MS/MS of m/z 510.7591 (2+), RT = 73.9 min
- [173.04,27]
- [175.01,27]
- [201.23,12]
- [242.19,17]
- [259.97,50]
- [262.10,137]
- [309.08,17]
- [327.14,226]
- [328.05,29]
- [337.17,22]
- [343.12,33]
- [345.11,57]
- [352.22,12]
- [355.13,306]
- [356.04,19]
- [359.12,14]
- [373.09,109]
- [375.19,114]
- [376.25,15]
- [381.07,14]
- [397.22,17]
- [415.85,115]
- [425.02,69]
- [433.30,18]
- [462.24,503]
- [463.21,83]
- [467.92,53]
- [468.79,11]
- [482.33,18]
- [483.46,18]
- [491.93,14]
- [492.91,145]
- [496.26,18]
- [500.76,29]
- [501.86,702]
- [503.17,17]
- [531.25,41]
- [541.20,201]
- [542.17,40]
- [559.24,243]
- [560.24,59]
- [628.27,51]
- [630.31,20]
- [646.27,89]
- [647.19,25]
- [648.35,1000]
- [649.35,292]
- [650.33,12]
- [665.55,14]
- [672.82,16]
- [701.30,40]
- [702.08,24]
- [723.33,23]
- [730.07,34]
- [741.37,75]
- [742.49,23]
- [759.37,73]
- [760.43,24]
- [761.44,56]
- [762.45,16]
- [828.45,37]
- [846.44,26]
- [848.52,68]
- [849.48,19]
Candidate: GDSLWSISR
Confidence: 99%
Other candidates: none in contention
Calculated mass: 1019.5036 Da | Error: +0.0 ppm | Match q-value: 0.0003 | Protein match: Spore germination protein (HNR31_003768, A0A7V9ZAC4) | Residues: 58-66 | Taxon: Thermaerobacillus caldiproteolyticus | Residues the ladder does not order: G1-D2
Matched peaks: b2+ (173.04), y1+ (175.01), b3+ (259.97), y2+ (262.10), b4-H2O+ (355.13), b4-H2O+ isotope (356.04), b4+ (373.09), y3+ (375.19), y3+ isotope (376.25), y7-H2O++ (415.85), y4+ (462.24), y4+ isotope (463.21), parent-H2O++ (501.86), a5+ (531.25), b5-H2O+ (541.20), b5-H2O+ isotope (542.17), b5+ (559.24), b5+ isotope (560.24), b6-H2O+ (628.27), y5-H2O+ (630.31), b6+ (646.27), b6+ isotope (647.19), y5+ (648.35), y5+ isotope (649.35), b7-H2O+ (741.37), b7-H2O+ isotope (742.49), b7+ (759.37), b7+ isotope (760.43), y6+ (761.44), y6+ isotope (762.45), b8-H2O+ (828.45), b8+ (846.44), y7+ (848.52), y7+ isotope (849.48)

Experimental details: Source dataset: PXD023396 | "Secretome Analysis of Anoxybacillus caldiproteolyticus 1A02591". Organism of origin: Thermaerobacillus caldiproteolyticus. Experimental condition: strain: 1A02591; material: culture supernatant (secretome); medium: casein medium (0.3% casein, 0.2% yeast extract, artificial seawater, pH 7.5); time: 12 h growth at 55°C; extract: TCA/acetone precipitated proteins, trypsin digest; genome: JAEILW000000000. The peptides result from digestion with trypsin. Tandem mass spectra were obtained on LTQ Orbitrap Elite by means of CID fragmentation. Fragments were measured at unit resolution, so match them within 0.5 m/z.